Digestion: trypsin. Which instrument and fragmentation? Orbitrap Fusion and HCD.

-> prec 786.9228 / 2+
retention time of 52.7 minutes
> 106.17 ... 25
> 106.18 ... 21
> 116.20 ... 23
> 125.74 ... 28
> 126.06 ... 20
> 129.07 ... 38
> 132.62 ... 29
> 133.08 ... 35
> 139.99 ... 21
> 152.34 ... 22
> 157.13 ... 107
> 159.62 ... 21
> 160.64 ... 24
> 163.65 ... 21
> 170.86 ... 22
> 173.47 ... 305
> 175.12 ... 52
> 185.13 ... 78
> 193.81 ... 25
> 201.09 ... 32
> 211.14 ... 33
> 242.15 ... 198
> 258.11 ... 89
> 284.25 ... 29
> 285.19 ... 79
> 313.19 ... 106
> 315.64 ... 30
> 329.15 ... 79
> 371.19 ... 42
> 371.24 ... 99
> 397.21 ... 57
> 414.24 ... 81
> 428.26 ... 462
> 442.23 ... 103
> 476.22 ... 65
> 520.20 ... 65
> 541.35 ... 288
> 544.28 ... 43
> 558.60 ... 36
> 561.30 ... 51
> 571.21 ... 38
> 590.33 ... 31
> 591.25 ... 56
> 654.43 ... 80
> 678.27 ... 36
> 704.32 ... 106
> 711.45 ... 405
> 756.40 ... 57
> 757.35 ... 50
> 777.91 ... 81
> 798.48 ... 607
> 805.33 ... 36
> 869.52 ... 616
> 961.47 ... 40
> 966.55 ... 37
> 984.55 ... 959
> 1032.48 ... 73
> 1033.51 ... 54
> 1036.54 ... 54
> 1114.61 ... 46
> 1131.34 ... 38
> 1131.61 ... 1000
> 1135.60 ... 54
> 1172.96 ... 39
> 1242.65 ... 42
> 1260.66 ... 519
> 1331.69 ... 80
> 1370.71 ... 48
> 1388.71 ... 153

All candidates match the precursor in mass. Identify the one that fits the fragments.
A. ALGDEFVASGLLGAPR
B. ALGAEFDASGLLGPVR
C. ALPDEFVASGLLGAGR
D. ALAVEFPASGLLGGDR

B

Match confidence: very strong
Fragment matches:
y1	175.12
y3	371.24
y4	428.26
y5	541.35
y6	654.43
y7	711.45
y8	798.48
y9	869.52
y10	984.55
y11	1131.61
y12	1260.66
y13	1331.69
y14	1388.71
b2	185.13
b3	242.15
b4	313.19
b5	442.23
b7	704.32
y10-H2O	966.55
y12-H2O	1242.65
y14-H2O	1370.71
b8-H2O	757.35
a2	157.13
a4	285.19
a5	414.24
parent-H2O^2	777.91
int(GA)	129.07
int(AE)	201.09
int(GAE)	258.11
int(LGAE)	371.19